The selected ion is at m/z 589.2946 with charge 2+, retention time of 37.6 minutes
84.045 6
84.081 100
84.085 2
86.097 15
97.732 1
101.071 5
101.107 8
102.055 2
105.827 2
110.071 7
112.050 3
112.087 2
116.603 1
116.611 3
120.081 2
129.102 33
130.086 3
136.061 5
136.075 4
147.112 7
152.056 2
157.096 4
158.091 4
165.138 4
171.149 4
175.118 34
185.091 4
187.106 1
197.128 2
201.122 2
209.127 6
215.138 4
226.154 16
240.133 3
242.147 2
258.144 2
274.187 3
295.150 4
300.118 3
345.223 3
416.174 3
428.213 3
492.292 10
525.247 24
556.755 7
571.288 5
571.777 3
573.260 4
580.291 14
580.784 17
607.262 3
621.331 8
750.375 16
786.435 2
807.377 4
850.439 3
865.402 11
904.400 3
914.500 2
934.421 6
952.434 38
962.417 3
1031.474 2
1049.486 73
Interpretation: KPSDEEFAVR
Confidence in the match: 99%
Modifications: none; Monoisotopic mass: 1176.5775 Da; Error: -2.4 ppm; Bonds covered: 9 of 9; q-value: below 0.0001; Source protein: Rho guanine nucleotide exchange factor 7 (Arhgef7, Q9ES28); Protein's organism: Mus musculus; Stretches of unproven order: none
Identified fragments:
84.08 → imm(K-17)
1049.49 → y9
952.43 → y8
175.12 → y1
525.25 → y9(2+)
580.78 → prec-17(2+)
750.38 → y6
226.15 → b2
580.29 → prec-18(2+)
865.40 → y7
492.29 → y4
101.11 → a1
621.33 → y5
934.42 → y8-18
209.13 → b2-17
84.05 → imm(E-18)
157.10 → int. PS-28
185.09 → int. PS
158.09 → y1-17
428.21 → b4
274.19 → y2
300.12 → int. PSD
345.22 → y3
904.40 → b8
1031.47 → y9-18
112.09 → imm(R-17)
102.06 → imm(E)
120.08 → imm(F)

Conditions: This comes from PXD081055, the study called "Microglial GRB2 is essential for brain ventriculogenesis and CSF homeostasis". This one is from Mus musculus. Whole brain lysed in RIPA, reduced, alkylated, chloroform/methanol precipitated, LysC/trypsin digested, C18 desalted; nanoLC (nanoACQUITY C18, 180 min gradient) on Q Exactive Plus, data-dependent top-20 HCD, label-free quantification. Sample details: material: whole brain; genotype: wild type (Grb2 fl/fl control). Peptides were generated by digestion with trypsin. Fragmentation by HCD; spectra measured on Q Exactive Plus.